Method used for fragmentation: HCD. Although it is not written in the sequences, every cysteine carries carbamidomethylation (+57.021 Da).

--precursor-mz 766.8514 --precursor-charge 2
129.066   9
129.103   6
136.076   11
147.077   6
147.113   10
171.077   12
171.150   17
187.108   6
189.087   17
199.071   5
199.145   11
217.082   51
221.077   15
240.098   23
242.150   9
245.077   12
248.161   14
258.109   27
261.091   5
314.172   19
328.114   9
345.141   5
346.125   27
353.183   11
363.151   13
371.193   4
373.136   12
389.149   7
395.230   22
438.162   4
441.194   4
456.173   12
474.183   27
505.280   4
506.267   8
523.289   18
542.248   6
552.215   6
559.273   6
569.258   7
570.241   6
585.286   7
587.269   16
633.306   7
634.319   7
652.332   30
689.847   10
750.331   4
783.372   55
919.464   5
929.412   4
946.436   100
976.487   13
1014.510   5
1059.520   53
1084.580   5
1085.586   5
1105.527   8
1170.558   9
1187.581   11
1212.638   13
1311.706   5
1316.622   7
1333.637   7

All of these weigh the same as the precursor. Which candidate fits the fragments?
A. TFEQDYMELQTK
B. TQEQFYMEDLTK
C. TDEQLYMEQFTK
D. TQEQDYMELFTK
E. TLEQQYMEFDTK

Answer: C

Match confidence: 0.99
Peak annotations: y1 +K (147.113), y2 +T (248.161), y3 +F (395.230), y4 +Q (523.289), y5 +E (652.332), y6 +M (783.372), y7 +Y (946.436), y8 +L (1059.520), y9 +Q (1187.581), y10 +E (1316.622), b2 +TD (217.082), b3 +E (346.125), b4 +Q (474.183), b5 +L (587.269), b6 +Y (750.331), y1-H2O (129.103), y4-H2O (505.280), y4-NH3 (506.267), y5-H2O (634.319), y7-NH3 (929.412), y9-NH3 (1170.558), y9-H2O^2 (585.286), b2-H2O (199.071), b3-H2O (328.114), b4-H2O (456.173), b5-H2O (569.258), b5-NH3 (570.241), a2 (189.087), a5 (559.273), int. EQ-H2O (240.098), int. QL (242.150), int. DE (245.077), int. EQ (258.109), int. ME (261.091), int. EQL-H2O (353.183), int. EQL (371.193), int. DEQ (373.136), int. MEQ (389.149), int. YMEQ (552.215), imm. Y (136.076)